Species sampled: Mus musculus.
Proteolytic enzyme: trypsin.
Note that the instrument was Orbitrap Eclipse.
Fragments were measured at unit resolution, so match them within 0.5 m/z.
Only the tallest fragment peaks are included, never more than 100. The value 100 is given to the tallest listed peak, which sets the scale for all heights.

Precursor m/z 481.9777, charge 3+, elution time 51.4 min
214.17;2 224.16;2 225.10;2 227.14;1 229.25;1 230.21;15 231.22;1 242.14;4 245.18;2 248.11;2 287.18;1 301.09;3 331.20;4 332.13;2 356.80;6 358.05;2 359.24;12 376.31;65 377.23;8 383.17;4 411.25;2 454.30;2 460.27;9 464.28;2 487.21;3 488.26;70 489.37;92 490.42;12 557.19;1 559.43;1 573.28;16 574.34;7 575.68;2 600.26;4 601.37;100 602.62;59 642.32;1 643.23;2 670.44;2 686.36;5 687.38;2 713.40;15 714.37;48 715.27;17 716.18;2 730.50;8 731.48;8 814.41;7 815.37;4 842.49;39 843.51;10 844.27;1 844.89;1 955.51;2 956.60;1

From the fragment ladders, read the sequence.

The neutral mass of the precursor (m/z 481.9777, 3+) is 1442.911 Da.

The y ions, taken from the C-terminus, build up from water plus a proton (19.018):
y1 376.31: +357.29 = K(+229.16)
y2 489.37: +113.06 = L/I
y3 602.62: +113.25 = L/I
y4 730.50: +127.88 = Q
From the last y ion up to MH+: 713.42 = a stretch that the mass alone does not identify

For the b series, read from the N-terminus and start from a proton (1.007):
b1 359.24: +358.23 = E with the terminal +229.16
b2 488.26: +129.02 = E
b3 601.37: +113.11 = L/I
b4 714.37: +113.00 = L/I
b5 842.49: +128.12 = Q
b6 955.51: +113.02 = L/I
From the final b ion to the full peptide (MH+, water subtracted): 470.40 = a gap (could be K(+229.16) + L/I, in either order)

The peptide that matches is (tmt)-EEILQILK(tmt), with a calculated mass of 1442.911 Da. The mass differences alone cannot distinguish L from I.

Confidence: near certain, 99%
Ions assigned: {"376.31": "y_1", "489.37": "y_2", "602.62": "y_3", "730.50": "y_4", "359.24": "b_1", "488.26": "b_2", "601.37": "b_3", "714.37": "b_4", "842.49": "b_5", "955.51": "b_6", "713.40": "y_4-NH3", "356.80": "y_4-H2O^2+", "331.20": "a_1", "460.27": "a_2", "573.28": "a_3", "377.23": "y_1 13C", "490.42": "y_2 13C", "715.27": "b_4 13C"}